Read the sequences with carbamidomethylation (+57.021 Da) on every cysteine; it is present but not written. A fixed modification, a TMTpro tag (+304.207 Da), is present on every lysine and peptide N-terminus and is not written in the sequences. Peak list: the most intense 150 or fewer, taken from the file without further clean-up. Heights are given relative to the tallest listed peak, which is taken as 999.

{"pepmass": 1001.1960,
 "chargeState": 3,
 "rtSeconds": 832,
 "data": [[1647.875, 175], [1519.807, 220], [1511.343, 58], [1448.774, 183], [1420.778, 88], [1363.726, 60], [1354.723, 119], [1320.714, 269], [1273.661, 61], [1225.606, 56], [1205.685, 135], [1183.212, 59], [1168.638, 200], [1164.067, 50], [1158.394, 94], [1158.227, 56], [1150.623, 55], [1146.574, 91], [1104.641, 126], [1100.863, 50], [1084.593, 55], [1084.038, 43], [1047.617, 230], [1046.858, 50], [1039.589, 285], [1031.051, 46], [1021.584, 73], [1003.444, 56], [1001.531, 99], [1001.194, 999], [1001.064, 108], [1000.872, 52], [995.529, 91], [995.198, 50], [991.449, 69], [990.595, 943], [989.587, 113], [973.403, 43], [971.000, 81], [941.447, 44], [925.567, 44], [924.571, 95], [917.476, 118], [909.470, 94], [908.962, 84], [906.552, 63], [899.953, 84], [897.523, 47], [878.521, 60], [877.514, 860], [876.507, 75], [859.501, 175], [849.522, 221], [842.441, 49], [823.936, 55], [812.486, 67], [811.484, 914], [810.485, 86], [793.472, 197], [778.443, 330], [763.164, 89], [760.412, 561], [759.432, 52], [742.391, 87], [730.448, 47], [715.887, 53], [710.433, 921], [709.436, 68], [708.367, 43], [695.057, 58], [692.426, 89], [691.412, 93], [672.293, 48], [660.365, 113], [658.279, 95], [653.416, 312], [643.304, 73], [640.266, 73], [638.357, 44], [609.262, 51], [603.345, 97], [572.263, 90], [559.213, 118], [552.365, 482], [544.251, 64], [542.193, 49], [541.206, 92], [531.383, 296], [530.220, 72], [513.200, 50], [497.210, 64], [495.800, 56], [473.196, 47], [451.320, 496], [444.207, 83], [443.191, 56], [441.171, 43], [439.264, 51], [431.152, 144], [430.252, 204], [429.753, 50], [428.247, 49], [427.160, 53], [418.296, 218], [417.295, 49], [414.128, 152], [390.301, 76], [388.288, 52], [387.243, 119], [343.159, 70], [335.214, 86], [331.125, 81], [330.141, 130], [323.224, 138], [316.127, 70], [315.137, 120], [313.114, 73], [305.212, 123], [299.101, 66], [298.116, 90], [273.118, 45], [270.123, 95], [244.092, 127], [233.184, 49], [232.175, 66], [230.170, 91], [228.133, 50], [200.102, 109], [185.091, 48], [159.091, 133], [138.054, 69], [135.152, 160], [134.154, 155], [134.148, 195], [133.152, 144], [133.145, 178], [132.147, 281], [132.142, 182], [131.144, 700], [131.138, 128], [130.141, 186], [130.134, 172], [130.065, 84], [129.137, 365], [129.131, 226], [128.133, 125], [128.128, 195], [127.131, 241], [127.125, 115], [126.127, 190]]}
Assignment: LLCSVIGGTDQAQWEDITGTTK
Confidence: confident, 99%
Mods: only the fixed ones
Formula: C118[13C]14H215N29[15N]4O43S
Error: -2.1 ppm
Intensity explained: 70%
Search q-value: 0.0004
Source protein: Ankyrin-1 (ANK1, P16157)
Precursor neutral mass: 3000.566 Da
Residues whose order the peaks leave open: none
Fragment matches:
126.13 → reporter
127.13 → reporter
127.13 → reporter
128.13 → reporter
128.13 → reporter
129.13 → reporter
129.14 → reporter
130.13 → reporter
130.14 → reporter
131.14 → reporter
131.14 → reporter
132.14 → reporter
132.15 → reporter
133.15 → reporter
133.15 → reporter
134.15 → reporter
134.15 → reporter
135.15 → reporter
159.09 → Imm-W
200.10 → internal-QA
228.13 → internal-IGG
244.09 → internal-DQ
298.12 → internal-WE-H2O
305.21 → whole tag
316.13 → internal-WE
331.13 → internal-GGTD
390.30 → a1
418.30 → b1
431.15 → internal-WED
443.19 → internal-DQAQ
451.32 → y1
531.38 → b2
552.37 → y2
559.21 → internal-QWED
653.42 → y3
691.41 → b3
692.43 → y4-H2O
710.43 → y4
778.44 → b4
793.47 → y5-H2O
811.48 → y5
812.49 → y5 M+1
849.52 → a5
859.50 → b5-H2O
877.51 → b5
878.52 → b5 M+1
906.55 → y6-H2O
924.57 → y6
925.57 → y6 M+1
990.60 → b6
995.20 → prec-H2O³⁺
995.53 → prec-H2O³⁺ M+1
1001.19 → prec³⁺
1001.53 → prec³⁺ M+1
1021.58 → y7-H2O
1039.59 → y7
1047.62 → b7
1104.64 → b8
1150.62 → y8-H2O
1168.64 → y8
1205.69 → b9
1320.71 → b10
1354.72 → y9
1420.78 → a11
1448.77 → b11
1519.81 → b12
1647.88 → b13

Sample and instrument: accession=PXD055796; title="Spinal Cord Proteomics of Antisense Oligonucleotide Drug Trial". Taxonomy: Homo sapiens. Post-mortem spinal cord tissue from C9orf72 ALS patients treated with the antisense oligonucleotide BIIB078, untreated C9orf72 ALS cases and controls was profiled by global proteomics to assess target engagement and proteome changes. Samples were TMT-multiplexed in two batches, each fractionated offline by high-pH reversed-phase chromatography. The digesting enzyme was trypsin. Peptides were fragmented with HCD and the spectra were recorded on Orbitrap Astral.